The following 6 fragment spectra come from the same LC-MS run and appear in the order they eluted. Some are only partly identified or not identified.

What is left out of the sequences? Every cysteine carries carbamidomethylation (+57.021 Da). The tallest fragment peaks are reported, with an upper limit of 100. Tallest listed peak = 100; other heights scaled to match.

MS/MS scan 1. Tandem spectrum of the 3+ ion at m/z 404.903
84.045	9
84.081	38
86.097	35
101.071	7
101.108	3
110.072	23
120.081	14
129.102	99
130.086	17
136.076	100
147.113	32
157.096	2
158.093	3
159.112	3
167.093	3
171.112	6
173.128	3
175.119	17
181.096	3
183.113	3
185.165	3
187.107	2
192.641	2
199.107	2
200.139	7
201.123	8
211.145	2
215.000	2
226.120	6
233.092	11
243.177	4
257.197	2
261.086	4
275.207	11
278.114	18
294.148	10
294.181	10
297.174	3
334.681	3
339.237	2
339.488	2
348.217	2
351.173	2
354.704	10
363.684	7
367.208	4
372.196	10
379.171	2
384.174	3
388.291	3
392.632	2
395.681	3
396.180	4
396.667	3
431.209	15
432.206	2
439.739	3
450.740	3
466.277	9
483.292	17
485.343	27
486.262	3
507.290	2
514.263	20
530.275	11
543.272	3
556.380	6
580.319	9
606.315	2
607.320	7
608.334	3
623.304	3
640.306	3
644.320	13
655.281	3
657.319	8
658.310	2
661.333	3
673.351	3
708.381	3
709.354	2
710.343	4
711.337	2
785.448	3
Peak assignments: 147.11 [y(1)], 275.21 [y(2)], 388.29 [y(3)], 485.34 [y(4)], 243.18 [y(4) 2+], 556.38 [y(5)], 785.45 [y(7)], 450.74 [y(8) 2+], 200.14 [b(2)], 543.27 [b(5)], 657.32 [b(6)], 129.10 [y(1)-H2O], 130.09 [y(1)-NH3], 257.20 [y(2)-H2O], 183.11 [b(2)-NH3], 710.34 [b(7)-H2O], 339.24 [internal-PLK], 84.08 [immonium K-NH3], 86.10 [immonium L/I], 101.11 [immonium K]
Possible peptides:
#1 AKLDN(deam)NAPLKK - 0.70
#2 AKLDNN(deam)APLKK - 0.25
The doubt is over which residue is modified.
Source protein: Isocitrate dehydrogenase [NADP] (A0A7M7GAJ9) | Protein's organism: Nasonia vitripennis

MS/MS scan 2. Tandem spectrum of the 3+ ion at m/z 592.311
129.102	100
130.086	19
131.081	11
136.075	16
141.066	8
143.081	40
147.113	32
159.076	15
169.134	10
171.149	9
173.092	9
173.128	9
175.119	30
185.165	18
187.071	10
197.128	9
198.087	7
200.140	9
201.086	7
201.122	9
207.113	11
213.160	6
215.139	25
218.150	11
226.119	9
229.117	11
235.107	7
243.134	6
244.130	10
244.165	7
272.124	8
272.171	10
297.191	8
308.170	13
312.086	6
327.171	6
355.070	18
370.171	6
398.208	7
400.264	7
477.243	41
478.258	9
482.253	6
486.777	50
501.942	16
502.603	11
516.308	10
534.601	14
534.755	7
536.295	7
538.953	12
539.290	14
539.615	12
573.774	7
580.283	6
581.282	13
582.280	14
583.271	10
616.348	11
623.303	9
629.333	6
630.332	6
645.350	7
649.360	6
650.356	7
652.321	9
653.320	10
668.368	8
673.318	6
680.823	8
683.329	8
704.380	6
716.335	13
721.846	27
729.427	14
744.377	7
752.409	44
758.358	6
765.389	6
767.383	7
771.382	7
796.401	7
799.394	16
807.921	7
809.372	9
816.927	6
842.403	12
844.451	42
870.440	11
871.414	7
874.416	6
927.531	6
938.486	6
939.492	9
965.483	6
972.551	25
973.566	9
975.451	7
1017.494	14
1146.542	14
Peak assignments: 147.11 [y(1)], 218.15 [y(2)], 516.31 [y(6)], 398.21 [y(8) 2+], 965.48 [y(10)], 668.37 [y(13) 2+], 752.41 [y(15) 2+], 501.94 [y(15) 3+], 816.93 [y(16) 2+], 143.08 [b(2)], 272.12 [b(3)], 129.10 [y(1)-H2O], 130.09 [y(1)-NH3], 200.14 [y(2)-H2O], 201.12 [y(2)-NH3], 807.92 [y(16)-H2O 2+], 482.25 [b(10)-NH3 2+], 244.13 [a(3)]
Possible peptides:
#1 AAEPAKIEAVQEAGVAAK and a sodium ion in place of a proton (+21.982 Da), position not fixed by the fragments - 0.40

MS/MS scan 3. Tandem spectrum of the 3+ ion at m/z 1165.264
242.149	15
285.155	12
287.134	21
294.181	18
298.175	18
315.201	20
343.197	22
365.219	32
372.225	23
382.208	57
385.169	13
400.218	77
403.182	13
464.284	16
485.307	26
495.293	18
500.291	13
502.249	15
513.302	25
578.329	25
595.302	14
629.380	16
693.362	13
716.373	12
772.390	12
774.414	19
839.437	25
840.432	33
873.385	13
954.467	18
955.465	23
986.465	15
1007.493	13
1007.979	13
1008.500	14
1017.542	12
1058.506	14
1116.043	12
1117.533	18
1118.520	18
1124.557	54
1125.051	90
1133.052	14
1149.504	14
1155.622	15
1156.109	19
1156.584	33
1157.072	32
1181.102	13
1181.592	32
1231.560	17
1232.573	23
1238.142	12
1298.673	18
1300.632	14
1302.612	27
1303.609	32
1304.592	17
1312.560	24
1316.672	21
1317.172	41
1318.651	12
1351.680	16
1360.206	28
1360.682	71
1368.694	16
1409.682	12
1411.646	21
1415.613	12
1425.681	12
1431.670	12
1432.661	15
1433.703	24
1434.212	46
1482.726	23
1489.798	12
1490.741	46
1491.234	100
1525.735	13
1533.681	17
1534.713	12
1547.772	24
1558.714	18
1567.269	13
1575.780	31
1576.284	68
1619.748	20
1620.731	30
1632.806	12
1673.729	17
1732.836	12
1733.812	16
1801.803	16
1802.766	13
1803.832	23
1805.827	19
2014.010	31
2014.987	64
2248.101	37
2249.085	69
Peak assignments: 294.18 [y(2)], 365.22 [y(3)], 464.28 [y(4)], 578.33 [y(5)], 693.36 [y(6)], 840.43 [y(7)], 955.47 [y(8)], 1118.52 [y(9)], 1232.57 [y(10)], 1303.61 [y(11)], 1432.66 [y(12)], 1533.68 [y(13)], 1620.73 [y(14)], 1733.81 [y(15)], 2014.99 [y(18)], 1007.98 [y(18) 2+], 2249.09 [y(20)], 1125.05 [y(20) 2+], 1181.59 [y(21) 2+], 1238.14 [y(22) 2+], 1317.17 [y(24) 2+], 1360.68 [y(25) 2+], 1434.21 [y(26) 2+], 1491.23 [y(27) 2+], 1547.77 [y(28) 2+], 1576.28 [y(29) 2+], 1632.81 [y(30) 2+], 343.20 [b(4)], 400.22 [b(5)], 513.30 [b(6)], 774.41 [b(8)], 1415.61 [y(12)-NH3], 1116.04 [y(20)-H2O 2+], 1351.68 [y(25)-H2O 2+], 1425.68 [y(26)-NH3 2+], 1482.73 [y(27)-NH3 2+], 1567.27 [y(29)-H2O 2+], 382.21 [b(5)-H2O], 495.29 [b(6)-H2O], 1318.65 [b(26)-H2O 2+], 315.20 [a(4)], 372.23 [a(5)], 485.31 [a(6)], 242.15 [internal-ALG], 285.16 [internal-GIN], 629.38 [internal-PHPIAL]
Possible peptides:
#1 SAALGINFSGTLIPHPIALSTEANYDFN(deam)NVAFK - 0.55
#2 SAALGINFSGTLIPHPIALSTEAN(deam)YDFNNVAFK - 0.35
The doubt is over which residue is modified.
Source protein: Apolipophorins (100120378, A0A7M7G5E8) | Protein's organism: Nasonia vitripennis

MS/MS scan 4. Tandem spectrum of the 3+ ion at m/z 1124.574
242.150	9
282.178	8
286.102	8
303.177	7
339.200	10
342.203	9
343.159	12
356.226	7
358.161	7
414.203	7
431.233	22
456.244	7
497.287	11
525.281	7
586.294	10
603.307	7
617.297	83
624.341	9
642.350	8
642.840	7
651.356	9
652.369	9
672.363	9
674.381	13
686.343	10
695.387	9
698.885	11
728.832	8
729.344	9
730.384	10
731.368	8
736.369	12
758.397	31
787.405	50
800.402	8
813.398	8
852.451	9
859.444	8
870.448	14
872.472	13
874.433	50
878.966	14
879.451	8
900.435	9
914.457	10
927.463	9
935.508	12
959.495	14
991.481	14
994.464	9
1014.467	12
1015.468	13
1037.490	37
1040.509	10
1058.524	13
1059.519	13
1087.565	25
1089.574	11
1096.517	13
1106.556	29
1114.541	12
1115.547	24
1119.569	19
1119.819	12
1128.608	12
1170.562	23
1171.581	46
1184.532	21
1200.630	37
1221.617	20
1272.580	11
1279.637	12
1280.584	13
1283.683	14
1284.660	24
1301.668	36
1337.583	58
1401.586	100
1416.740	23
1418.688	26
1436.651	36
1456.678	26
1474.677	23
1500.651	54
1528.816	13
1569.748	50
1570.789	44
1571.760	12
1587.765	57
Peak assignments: 303.18 [y(2)], 431.23 [y(3)], 617.30 [y(5)], 730.38 [y(6)], 787.41 [y(7)], 874.43 [y(8)], 1037.49 [y(9)], 1184.53 [y(10)], 1401.59 [y(12)], 1500.65 [y(13)], 342.20 [b(3)], 603.31 [b(5)], 731.37 [b(6)], 1087.57 [b(9)], 651.36 [b(11) 2+], 878.97 [b(15) 2+], 935.51 [b(16) 2+], 414.20 [y(3)-NH3], 1337.58 [y(12)-CH4SO], 1436.65 [y(13)-CH4SO], 586.29 [b(5)-NH3], 1283.68 [b(11)-H2O], 1284.66 [b(11)-NH3], 642.35 [b(11)-H2O 2+], 642.84 [b(11)-NH3 2+], 698.89 [b(12)-H2O 2+], 870.45 [b(15)-NH3 2+], 343.16 [internal-LDN], 456.24 [internal-LLDN]
Possible peptides:
#1 LLDFNQKLDITLLDNIVGCM(ox)YSGIGEQQR at M+2 - 0.98
Mods: oxidation on M20 | Source protein: Exportin-1 (100113768, A0A7M7HDB8) | Protein's organism: Nasonia vitripennis | Residues whose order the peaks leave open: L1-D3, F4-N5, K7-D9, I10-T11, L12-N15, G18-C19, G25-E26, Q28-R29

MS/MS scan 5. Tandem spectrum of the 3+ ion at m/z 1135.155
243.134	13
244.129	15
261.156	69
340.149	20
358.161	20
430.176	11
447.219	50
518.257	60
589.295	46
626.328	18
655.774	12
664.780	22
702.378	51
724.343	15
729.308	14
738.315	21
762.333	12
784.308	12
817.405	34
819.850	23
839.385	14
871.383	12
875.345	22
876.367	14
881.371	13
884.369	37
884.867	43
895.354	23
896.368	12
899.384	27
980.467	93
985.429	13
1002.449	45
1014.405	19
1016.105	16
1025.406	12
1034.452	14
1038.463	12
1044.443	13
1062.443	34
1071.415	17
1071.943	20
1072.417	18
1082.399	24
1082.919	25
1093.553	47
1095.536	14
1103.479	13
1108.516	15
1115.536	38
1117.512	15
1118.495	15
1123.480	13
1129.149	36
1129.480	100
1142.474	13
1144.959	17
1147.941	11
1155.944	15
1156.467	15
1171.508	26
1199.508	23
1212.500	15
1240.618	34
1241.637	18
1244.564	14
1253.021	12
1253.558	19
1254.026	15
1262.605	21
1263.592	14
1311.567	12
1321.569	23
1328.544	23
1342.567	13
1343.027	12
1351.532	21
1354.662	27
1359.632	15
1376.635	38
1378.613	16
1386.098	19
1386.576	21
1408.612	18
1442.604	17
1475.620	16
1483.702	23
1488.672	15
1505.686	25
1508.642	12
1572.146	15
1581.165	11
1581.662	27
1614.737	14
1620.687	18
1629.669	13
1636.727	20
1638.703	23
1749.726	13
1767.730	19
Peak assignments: 261.16 [y(2)], 447.22 [y(4)], 518.26 [y(5)], 589.30 [y(6)], 702.38 [y(7)], 839.39 [y(8)], 1002.45 [y(9)], 1115.54 [y(10)], 1262.61 [y(11)], 1376.64 [y(12)], 1505.69 [y(13)], 1636.73 [y(14)], 1038.46 [y(17) 2+], 1171.51 [y(19) 2+], 1253.02 [y(20) 2+], 1321.57 [y(21) 2+], 1386.10 [y(22) 2+], 1016.11 [y(24) 3+], 1581.17 [y(25) 2+], 243.13 [b(2)], 358.16 [b(3)], 762.33 [b(6)], 899.38 [b(7)], 1062.44 [b(8)], 1199.51 [b(9)], 1328.54 [b(10)], 664.78 [b(10) 2+], 1475.62 [b(11)], 738.32 [b(11) 2+], 1638.70 [b(12)], 819.85 [b(12) 2+], 1767.73 [b(13)], 884.37 [b(13) 2+], 1014.41 [b(15) 2+], 1144.96 [b(17) 2+], 1351.53 [b(20) 2+], 1572.15 [b(25) 2+], 244.13 [y(2)-NH3], 985.43 [y(9)-NH3], 1359.63 [y(12)-NH3], 1488.67 [y(13)-NH3], 340.15 [b(3)-H2O], 881.37 [b(7)-H2O], 1044.44 [b(8)-H2O], 655.77 [b(10)-H2O 2+], 729.31 [b(11)-H2O 2+], 1620.69 [b(12)-H2O], 1749.73 [b(13)-H2O], 1343.03 [b(20)-NH3 2+], 1034.45 [a(8)], 1129.15 [prec-H2O 3+], 1129.48 [prec-NH3 3+], 884.87 [b(13) 2+ M+1], 1581.66 [y(25) 2+ M+1]
Possible peptides:
#1 EIDFQEHYHEFYEMENFIYDLAAGENK with a sodium ion in place of a proton (+21.982 Da); the site is not settled - 0.90
Source protein: Uncharacterized protein (100118565, A0A7M6UW47) | Protein's organism: Nasonia vitripennis

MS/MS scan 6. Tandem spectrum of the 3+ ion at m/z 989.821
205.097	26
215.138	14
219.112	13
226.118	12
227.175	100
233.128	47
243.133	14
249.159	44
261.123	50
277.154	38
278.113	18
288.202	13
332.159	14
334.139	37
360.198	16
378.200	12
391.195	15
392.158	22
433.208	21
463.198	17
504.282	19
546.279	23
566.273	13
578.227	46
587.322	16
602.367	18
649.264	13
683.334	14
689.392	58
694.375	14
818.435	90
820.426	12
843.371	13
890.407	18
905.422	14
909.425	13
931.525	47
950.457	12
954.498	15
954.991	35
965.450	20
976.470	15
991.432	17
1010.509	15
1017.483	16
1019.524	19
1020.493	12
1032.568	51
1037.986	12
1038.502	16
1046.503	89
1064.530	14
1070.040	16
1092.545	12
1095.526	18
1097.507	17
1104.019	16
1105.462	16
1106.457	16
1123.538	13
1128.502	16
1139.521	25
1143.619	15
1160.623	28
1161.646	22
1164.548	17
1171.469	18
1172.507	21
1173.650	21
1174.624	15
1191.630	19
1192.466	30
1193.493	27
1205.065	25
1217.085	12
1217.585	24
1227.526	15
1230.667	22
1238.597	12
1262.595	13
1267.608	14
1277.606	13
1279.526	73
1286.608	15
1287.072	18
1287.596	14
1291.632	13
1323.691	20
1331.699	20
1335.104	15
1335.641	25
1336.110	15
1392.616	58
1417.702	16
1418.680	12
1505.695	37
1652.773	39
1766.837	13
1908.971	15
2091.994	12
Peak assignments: 360.20 [y(3)], 546.28 [y(4)], 683.33 [y(5)], 843.37 [y(6)], 1105.46 [y(8)], 1279.53 [y(10)], 1392.62 [y(11)], 1505.70 [y(12)], 1652.77 [y(13)], 2091.99 [y(17)], 1046.50 [y(17) 2+], 1104.02 [y(18) 2+], 1139.52 [y(19) 2+], 1205.07 [y(20) 2+], 1286.61 [y(21) 2+], 1335.10 [y(22) 2+], 890.41 [y(22) 3+], 227.18 [b(2)], 1037.99 [y(17)-NH3 2+], 1095.53 [y(18)-NH3 2+], 1277.61 [y(21)-H2O 2+], 1418.68 [y(24)-NH3 2+], 332.16 [internal-APY], 463.20 [internal-APYM], 578.23 [internal-PYMAD], 587.32 [internal-PQTLF], 1106.46 [y(8) M+1]
Possible peptides:
#1 LLAPYMADPQTLFIISSDFCHWGQR at M+1 - 0.99
Mods: only the fixed ones | Source protein: Protein MEMO1 (100120583, A0A7M7H8Y8) | Protein's organism: Nasonia vitripennis | Residues whose order the peaks leave open: P9-L12, D18-F19, G23-R25

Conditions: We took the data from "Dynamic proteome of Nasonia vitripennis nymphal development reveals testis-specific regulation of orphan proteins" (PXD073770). Origin (species): Nasonia vitripennis. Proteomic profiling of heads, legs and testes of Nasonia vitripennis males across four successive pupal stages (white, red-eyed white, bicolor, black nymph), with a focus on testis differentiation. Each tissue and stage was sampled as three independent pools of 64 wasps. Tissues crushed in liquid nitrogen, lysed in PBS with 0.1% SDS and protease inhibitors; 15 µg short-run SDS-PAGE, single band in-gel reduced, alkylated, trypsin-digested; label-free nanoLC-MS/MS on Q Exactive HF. Digestion of the proteins employed trypsin. Acquisition instrument: Q Exactive HF.